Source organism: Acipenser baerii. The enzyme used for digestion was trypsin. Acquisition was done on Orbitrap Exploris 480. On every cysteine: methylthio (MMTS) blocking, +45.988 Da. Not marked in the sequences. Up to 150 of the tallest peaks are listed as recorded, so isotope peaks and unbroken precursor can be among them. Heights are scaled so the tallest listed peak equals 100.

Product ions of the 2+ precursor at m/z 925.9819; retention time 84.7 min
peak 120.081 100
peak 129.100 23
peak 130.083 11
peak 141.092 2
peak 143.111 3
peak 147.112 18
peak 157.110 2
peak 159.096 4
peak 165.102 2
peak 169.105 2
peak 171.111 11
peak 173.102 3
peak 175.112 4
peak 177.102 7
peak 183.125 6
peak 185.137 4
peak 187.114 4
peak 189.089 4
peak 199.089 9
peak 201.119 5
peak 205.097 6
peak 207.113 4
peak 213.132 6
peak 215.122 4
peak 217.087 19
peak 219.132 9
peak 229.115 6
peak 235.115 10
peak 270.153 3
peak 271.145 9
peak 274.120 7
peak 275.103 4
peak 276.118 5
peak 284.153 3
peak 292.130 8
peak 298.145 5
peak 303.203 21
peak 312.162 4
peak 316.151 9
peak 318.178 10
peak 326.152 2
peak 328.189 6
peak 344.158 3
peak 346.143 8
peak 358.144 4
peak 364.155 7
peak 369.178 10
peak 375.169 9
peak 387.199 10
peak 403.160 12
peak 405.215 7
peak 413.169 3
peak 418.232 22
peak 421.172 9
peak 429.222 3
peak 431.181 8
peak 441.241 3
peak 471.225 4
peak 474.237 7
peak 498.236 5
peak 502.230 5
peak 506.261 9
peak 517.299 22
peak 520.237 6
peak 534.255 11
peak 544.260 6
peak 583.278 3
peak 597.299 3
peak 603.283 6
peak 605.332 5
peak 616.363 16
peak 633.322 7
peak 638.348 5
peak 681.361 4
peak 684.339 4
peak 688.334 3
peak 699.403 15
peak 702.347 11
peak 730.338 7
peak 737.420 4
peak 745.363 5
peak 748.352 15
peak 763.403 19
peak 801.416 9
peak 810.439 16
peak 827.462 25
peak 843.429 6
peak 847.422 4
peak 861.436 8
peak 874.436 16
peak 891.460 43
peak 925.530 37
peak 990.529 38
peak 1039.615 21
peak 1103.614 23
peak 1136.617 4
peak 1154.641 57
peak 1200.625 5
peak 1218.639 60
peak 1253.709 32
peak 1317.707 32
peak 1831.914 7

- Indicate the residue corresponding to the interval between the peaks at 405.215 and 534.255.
  Gap of 129.040 observed, consistent with residue mass 129.043 for glutamate (E).

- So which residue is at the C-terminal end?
  Lysine, written K.

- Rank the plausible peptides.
  LGFSEVDLVQM[Oxidation]VVDGVK (prob. 99%)

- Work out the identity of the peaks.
  120.081: F immonium, 1218.639: y11, 1154.641: y11-64, 891.460: y8, 990.529: y9, 1253.709: y12-64, 1317.707: y12, 827.462: y8-64, 1103.614: y10, 418.232: y4, 517.299: y5, 1039.615: y10-64, 303.203: y3, 763.403: y7, 147.112: y1, 874.436: y8-17, 616.363: y6, 748.352: b7, 699.403: y7-64, 534.255: b5, 171.111: b2, 318.178: b3, 387.199: b4-18, 316.151: int(SEV), 421.172: int(GFSE), 375.169: int(VQM[Oxidation]), 506.261: a5, 861.436: b8, 292.130: int(GFS), 730.338: b7-18, 474.237: int(VQM[Oxidation]V), 177.102: int(GF-28), 274.120: int(GFS-18), 633.322: b6, 405.215: b4, 843.429: b8-18, 205.097: int(GF), 328.189: int(VDL), 1200.625: y11-18, 605.332: a6

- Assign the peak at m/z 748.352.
  m/z 748.352, ion b7, the first 7 residues (LGFSEVD), charge 1+.

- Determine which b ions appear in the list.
  b2, b3, b4, b5, b6, b7 and b8.

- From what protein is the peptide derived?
  creatine kinase (CKB, A0AAD8CGR3, Acipenser oxyrinchus), residues 337 to 353.